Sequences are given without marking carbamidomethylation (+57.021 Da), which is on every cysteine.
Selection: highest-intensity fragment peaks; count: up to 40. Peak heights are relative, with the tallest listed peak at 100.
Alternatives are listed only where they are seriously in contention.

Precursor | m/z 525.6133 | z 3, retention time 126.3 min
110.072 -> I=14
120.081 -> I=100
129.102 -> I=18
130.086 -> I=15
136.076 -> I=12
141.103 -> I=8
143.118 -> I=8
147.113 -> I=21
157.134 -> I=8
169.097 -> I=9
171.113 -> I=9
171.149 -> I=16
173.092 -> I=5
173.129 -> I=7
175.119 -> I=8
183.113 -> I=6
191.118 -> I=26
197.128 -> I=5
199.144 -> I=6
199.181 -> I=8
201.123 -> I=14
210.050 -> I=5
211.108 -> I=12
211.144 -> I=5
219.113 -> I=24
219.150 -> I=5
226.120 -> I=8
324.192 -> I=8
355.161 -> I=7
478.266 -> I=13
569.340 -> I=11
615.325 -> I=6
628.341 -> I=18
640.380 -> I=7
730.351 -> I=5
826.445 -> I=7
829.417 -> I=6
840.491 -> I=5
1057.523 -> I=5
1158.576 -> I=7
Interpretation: FAVVTDLVDHPSFK
Probability correct: 0.99
Modifications: none
Elemental formula: C74H111N17O21
Monoisotopic mass: 1573.8140 Da
Precursor error: +2.6 ppm
Bonds covered: 8 of 13
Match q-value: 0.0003
Protein match: Transcription factor lin-26 (lin-26, Q27355)
Precursor neutral mass: 1573.818 Da
Residues whose order the peaks leave open: F1-A2, D6-L7, P11-F13
Peaks accounted for: 110.072 = immonium H | 120.081 = immonium F | 129.102 = y1-H2O | 130.086 = y1-NH3 | 143.118 = AV-CO internal | 147.113 = y1 | 171.113 = AV internal | 171.149 = VV-CO internal | 173.129 = VT-CO internal | 183.113 = VT-H2O internal | 191.118 = a2 | 199.144 = VV internal | 201.123 = VT internal | 219.113 = b2 | 478.266 = y4 | 615.325 = y5 | 730.351 = y6 | 829.417 = y7 | 1057.523 = y9 | 1158.576 = y10

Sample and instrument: The study covers Caenorhabditis elegans and Homo sapiens. Proteins were cut into peptides with trypsin. The mass spectrometer used was Q Exactive HF, with HCD as the fragmentation method.